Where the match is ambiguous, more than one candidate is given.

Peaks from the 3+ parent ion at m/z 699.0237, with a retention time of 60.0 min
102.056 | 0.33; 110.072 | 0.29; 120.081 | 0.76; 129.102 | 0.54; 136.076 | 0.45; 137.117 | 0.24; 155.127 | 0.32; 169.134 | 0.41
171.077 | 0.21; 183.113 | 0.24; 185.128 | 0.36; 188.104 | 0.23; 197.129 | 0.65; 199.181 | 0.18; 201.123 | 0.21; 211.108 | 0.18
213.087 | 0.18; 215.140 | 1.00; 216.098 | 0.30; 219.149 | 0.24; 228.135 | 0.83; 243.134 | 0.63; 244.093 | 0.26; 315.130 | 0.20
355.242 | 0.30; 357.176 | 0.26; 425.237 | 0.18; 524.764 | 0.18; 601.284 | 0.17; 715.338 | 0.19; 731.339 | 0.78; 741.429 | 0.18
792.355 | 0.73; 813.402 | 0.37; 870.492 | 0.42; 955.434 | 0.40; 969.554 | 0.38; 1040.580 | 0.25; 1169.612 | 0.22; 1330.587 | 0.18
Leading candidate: ELLNPVVEFVSHPSTTC[+57.0215]R[+10.0083]
Conf.: 90%
Chemical formula: C85[13C]6H145N21[15N]4O29S
Theoretical neutral mass: 2094.0443 Da
Mass error: +2.3 ppm
Marked peaks:
102.056 | 0.33 a1; 110.072 | 0.29 imm H; 120.081 | 0.76 imm F; 129.102 | 0.54 ?; 136.076 | 0.45 ?; 137.117 | 0.24 ?; 155.127 | 0.32 ?; 169.134 | 0.41 ?
171.077 | 0.21 ?; 183.113 | 0.24 ?; 185.128 | 0.36 y1; 188.104 | 0.23 ?; 197.129 | 0.65 ?; 199.181 | 0.18 ?; 201.123 | 0.21 ?; 211.108 | 0.18 ?
213.087 | 0.18 ?; 215.140 | 1.00 a2; 216.098 | 0.30 ?; 219.149 | 0.24 ?; 228.135 | 0.83 ?; 243.134 | 0.63 b2; 244.093 | 0.26 ?; 315.130 | 0.20 ?
355.242 | 0.30 ?; 357.176 | 0.26 ?; 425.237 | 0.18 int PVVE; 524.764 | 0.18 ?; 601.284 | 0.17 y10 2+; 715.338 | 0.19 y12 2+; 731.339 | 0.78 y6; 741.429 | 0.18 ?
792.355 | 0.73 ?; 813.402 | 0.37 y14 2+; 870.492 | 0.42 ?; 955.434 | 0.40 y8; 969.554 | 0.38 ?; 1040.580 | 0.25 ?; 1169.612 | 0.22 ?; 1330.587 | 0.18 y11

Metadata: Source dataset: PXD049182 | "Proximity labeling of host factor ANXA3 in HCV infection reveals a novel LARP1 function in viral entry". Recorded for this sample: organism: Homo sapiens; hepatitis C virus; strain: Huh7.5; material: cell lysate streptavidin pull-down; extract: biotinylated proteins, streptavidin enrichment, in-gel trypsin digest. Protease used: trypsin. Precursors were fragmented using HCD; instrument: Q Exactive.